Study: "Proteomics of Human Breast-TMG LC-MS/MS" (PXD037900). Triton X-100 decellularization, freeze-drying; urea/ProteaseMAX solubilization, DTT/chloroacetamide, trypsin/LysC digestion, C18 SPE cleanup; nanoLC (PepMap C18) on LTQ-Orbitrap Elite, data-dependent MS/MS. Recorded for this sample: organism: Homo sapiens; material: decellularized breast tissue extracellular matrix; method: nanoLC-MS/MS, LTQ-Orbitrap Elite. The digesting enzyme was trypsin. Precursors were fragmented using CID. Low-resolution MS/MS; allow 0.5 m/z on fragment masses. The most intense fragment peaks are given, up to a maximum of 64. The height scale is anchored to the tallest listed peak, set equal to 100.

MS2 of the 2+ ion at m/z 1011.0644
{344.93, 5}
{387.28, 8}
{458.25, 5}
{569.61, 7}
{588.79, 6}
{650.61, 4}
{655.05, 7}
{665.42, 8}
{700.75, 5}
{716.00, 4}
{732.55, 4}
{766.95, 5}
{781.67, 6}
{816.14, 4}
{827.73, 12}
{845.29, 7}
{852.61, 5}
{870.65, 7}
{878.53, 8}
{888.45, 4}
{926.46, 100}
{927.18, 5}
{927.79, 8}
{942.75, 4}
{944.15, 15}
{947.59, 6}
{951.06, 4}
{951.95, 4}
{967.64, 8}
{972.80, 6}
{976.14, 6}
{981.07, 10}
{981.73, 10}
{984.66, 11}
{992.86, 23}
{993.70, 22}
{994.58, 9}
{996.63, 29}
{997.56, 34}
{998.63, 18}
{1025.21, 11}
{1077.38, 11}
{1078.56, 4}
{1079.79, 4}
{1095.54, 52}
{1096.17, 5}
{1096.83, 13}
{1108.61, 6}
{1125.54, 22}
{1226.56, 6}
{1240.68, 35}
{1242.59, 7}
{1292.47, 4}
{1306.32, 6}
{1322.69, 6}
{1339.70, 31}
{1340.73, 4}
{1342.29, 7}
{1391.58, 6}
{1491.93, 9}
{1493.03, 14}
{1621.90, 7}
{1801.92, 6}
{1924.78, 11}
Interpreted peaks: 926.46 y8, 1095.54 b10, 1240.68 y11, 997.56 y9, 1339.70 y12, 996.63 a9, 1125.54 y10, 998.63 y9+i, 1077.38 b10-H2O, 1491.93 b14, 878.53 b8-H2O, 665.42 b6-NH3, 1108.61 y10-NH3, 1322.69 y12-NH3, 1340.73 y12+i
ID: VIIDQIVDQAPEGLELLR (very likely, 90%)
Theoretical neutral mass: 2020.1205 Da | Precursor mass error: -3.1 ppm | Matched intensity: 50% | Cleavages seen: 6 of 17